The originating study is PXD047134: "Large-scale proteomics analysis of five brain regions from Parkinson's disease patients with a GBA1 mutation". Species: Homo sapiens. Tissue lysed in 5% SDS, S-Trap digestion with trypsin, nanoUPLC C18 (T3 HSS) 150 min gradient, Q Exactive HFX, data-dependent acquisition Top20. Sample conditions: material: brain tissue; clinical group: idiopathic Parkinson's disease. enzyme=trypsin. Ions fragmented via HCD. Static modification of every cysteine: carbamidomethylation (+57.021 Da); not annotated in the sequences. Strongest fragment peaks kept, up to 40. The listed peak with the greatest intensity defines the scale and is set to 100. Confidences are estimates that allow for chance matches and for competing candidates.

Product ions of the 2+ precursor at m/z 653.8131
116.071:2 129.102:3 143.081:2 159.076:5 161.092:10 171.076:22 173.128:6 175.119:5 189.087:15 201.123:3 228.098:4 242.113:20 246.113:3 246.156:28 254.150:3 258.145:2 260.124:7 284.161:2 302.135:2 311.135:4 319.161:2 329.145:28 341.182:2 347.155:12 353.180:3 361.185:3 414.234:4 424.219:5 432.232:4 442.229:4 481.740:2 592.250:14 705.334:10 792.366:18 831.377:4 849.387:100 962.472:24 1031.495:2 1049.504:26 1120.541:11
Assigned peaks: -
Proposed sequence: no confident match
Neutral mass: 1305.612 Da